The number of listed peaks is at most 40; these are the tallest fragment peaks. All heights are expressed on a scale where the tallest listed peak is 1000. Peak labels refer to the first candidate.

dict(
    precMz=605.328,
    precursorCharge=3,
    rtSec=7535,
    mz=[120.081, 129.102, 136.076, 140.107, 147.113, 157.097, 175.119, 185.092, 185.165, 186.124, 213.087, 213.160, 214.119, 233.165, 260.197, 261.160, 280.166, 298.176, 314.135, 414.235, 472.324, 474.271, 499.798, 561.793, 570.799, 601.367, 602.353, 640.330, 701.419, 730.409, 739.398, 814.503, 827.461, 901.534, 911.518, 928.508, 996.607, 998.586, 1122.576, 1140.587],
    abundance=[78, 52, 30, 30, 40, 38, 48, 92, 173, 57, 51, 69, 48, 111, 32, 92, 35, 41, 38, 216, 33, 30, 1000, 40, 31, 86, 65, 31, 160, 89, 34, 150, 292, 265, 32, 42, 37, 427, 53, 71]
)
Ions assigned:
175.119 y_1 +R
472.324 y_3 +K[Propionyl]I
601.367 y_4 +E
730.409 y_5 +E
827.461 y_6 +P
414.235 y_6^2
928.508 y_7 +T
1140.587 y_9 +PD
570.799 y_9^2
261.160 b_2 +IF
474.271 b_5 +VGG
1122.576 y_9-H2O
561.793 y_9-H2O^2
233.165 a_2
214.119 internal VGG
280.166 internal LSP-H2O
298.176 internal LSP
314.135 internal PDT
120.081 F immonium
Shortlist:
1) IFVGGLSPDTPEEK[Propionyl]IR - probable
PTMs: propionylation on K14 | Chemical formula: C82H132N20O26 | Monoisotopic mass: 1812.9622 Da | Matched intensity: 34% | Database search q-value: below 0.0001 | Protein's organism: Homo sapiens | Measured neutral mass: 1812.962 Da | Order not shown by the fragments: I1-F2, V3-G5, L6-S7, P8-D9, K14-I15

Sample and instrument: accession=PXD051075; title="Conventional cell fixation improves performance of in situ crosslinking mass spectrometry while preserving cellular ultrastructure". Species in the dataset: Escherichia coli and Homo sapiens. The sample: strain: A549; material: cells; treatment: no fixation; dose: 1 mM labeling reagent; time: 30 min labeling; medium: Ham's F-12K with 10% FBS. The enzyme used for digestion was trypsin. MS instrument: Orbitrap Eclipse | fragmentation: HCD.